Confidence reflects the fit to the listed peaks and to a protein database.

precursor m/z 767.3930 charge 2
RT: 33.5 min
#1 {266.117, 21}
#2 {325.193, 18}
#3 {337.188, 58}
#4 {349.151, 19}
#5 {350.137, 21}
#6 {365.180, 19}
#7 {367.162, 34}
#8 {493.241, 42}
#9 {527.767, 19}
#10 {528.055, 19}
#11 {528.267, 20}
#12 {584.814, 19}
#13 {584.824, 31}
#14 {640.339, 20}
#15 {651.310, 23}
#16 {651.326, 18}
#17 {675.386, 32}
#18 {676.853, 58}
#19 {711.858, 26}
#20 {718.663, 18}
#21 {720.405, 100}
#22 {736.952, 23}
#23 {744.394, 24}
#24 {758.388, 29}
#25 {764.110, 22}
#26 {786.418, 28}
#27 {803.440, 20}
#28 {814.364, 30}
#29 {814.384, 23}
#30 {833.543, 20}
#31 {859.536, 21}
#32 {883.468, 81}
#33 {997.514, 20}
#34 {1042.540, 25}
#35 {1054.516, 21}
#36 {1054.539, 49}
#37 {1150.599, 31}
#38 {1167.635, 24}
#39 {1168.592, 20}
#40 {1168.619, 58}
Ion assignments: 367.16 [y3], 651.31 [y6], 814.36 [y7], 266.12 [b3], 365.18 [b4], 493.24 [b5], 720.41 [b7], 883.47 [b8], 997.51 [b9], 1054.54 [b10], 527.77 [b10²⁺], 1167.64 [b11], 676.85 [b13²⁺], 349.15 [y3-H2O], 350.14 [y3-NH3], 1150.60 [b11-NH3], 337.19 [a4], 758.39 [parent-H2O²⁺], 528.27 [b10²⁺ M+1]
ID: (pyro)-QGPVQKVYNGLQGY (99%)
Elemental formula: C70H104N18O21
Monoisotopic mass: 1532.7623 Da
Error: +5.9 ppm
Explained intensity: 58%
Bonds covered: 9 of 13
Protein match: DnaJ homolog subfamily B member 11 (Dnajb11, Q99KV1)
Species: Mus musculus
Measured neutral mass: 1532.771 Da
Order taken from the database: Q1-P3, K6-V7, Q12-G13

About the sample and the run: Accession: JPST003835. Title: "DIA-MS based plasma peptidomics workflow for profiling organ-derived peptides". The sample is from Mus musculus. Conditions of this sample: material: liver; extract: endogenous peptide extract. Digestion enzyme: none used. Spectrometer: timsTOF HT.